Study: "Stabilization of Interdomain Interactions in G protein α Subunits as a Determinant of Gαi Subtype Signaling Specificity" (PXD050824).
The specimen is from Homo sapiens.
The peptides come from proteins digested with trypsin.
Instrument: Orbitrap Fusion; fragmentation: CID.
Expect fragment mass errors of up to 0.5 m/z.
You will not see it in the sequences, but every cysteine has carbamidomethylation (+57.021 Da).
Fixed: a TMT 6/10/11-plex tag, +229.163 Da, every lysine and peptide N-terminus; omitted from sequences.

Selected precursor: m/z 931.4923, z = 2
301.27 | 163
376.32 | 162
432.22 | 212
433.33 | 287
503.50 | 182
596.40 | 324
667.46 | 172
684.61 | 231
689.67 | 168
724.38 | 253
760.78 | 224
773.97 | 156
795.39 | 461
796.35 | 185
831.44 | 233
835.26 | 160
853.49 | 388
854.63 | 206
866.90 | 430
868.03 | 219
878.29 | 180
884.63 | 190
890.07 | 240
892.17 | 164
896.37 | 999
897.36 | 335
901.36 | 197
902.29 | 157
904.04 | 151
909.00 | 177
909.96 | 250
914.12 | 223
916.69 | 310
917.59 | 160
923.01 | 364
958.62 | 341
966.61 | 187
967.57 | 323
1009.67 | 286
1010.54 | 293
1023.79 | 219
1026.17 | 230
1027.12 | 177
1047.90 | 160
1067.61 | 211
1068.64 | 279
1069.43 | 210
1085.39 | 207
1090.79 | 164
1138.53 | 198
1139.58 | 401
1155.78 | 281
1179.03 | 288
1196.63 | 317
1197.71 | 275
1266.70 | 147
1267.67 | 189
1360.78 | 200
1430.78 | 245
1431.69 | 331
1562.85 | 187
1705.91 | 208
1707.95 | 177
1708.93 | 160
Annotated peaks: y1 at 376.32, y2 at 433.33, y3 at 596.40, y4 at 724.38, y5 at 853.49, y6 at 966.61, y7 at 1067.61, y8 at 1196.63, y10 at 1430.78, b1 at 301.27, b2 at 432.22, b5 at 795.39, b6 at 896.37, b7 at 1009.67, b8 at 1138.53, b9 at 1266.70, b5 13C at 796.35, y5 13C at 854.63, b6 13C at 897.36, y8 13C at 1197.71
Sequence: AMAYETLEQYGK (prob. 99%)
Modifications: only the fixed ones; Chemical formula: C78[13C]8H134N16[15N]2O25S; Calculated mass: 1860.9697 Da; Explained intensity: 37%; Cleavages seen: 10 of 11; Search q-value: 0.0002; Species: Homo sapiens; Residues the ladder does not order: A3-Y4